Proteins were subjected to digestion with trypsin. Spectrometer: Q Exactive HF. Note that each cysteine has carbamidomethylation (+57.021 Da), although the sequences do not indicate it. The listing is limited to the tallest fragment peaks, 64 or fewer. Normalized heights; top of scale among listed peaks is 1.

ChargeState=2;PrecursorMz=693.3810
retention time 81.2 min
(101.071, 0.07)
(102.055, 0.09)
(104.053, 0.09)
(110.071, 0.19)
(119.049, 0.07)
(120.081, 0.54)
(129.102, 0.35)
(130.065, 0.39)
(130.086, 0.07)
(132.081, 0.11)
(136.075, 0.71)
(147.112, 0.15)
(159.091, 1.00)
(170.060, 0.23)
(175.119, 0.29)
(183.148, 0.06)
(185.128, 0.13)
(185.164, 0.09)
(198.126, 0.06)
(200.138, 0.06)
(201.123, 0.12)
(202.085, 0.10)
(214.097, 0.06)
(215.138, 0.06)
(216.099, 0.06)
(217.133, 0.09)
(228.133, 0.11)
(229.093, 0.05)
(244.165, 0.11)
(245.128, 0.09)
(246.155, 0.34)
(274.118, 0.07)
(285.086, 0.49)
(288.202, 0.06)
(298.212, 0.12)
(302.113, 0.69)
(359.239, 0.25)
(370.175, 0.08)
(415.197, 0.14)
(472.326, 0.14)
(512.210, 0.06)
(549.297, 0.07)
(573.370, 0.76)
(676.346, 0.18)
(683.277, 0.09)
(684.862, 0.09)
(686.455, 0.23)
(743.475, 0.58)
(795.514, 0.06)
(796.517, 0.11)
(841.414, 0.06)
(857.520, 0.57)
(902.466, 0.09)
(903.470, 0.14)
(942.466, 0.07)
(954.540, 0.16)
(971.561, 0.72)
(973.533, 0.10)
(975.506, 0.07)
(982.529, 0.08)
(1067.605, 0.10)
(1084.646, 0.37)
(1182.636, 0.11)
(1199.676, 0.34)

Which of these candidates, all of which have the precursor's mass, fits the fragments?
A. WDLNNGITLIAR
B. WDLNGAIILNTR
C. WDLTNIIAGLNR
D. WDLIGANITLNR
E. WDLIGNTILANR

Option A, WDLNNGITLIAR.

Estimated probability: 0.99
Marked peaks: 159.091 is Imm-W; 175.119 is y(1); 185.128 is internal IA; 200.138 is internal LN-CO; 215.138 is internal IT; 228.133 is internal LN; 229.093 is internal NN; 246.155 is y(2); 274.118 is a(2); 298.212 is internal LIA; 302.113 is b(2); 359.239 is y(3); 415.197 is b(3); 472.326 is y(4); 512.210 is b(4)-NH3; 573.370 is y(5); 683.277 is b(6)-NH3; 684.862 is p-NH3++; 686.455 is y(6); 743.475 is y(7); 857.520 is y(8); 954.540 is y(9)-NH3; 971.561 is y(9); 1084.646 is y(10); 1182.636 is y(11)-NH3; 1199.676 is y(11)